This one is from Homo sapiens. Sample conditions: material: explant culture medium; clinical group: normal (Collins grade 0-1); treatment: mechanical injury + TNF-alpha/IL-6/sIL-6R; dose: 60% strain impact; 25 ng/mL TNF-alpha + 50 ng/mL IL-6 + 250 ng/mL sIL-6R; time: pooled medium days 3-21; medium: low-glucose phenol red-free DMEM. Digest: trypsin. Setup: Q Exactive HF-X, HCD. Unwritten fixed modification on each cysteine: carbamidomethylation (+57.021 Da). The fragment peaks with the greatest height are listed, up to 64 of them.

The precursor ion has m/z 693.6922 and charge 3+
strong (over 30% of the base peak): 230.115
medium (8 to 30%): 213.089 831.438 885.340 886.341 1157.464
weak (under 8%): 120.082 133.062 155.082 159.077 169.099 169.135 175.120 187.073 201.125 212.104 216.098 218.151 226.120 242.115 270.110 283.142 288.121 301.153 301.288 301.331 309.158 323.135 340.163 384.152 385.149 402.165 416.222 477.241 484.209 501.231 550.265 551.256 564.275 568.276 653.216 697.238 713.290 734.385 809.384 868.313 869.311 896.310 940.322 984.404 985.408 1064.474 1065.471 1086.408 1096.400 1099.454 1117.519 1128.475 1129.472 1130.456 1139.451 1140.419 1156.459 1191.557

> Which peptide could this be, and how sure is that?
GPGQEVPGSPQTLPGISSSQR
Conf.: firm, 99%

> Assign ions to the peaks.
  155.082 b2
  175.120 y1
  201.125 int(IS)
  212.104 b3
  216.098 int(SQ)
  226.120 int(PQ)
  230.115 int(QT)
  242.115 int(PGS)
  283.142 int(PGQ)
  323.135 b4-17
  340.163 b4
  416.222 y8^2
  477.241 y4
  550.265 b6-18
  564.275 y5
  568.276 b6
  734.385 y7
  809.384 b9
  831.438 y8

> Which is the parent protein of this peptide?
Collagen alpha-1(VII) chain (COL7A1, Q02388), residues 994 to 1014.

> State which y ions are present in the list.
y1, y4, y5, y7 and y8.

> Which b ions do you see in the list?
b2, b3, b4, b6 and b9.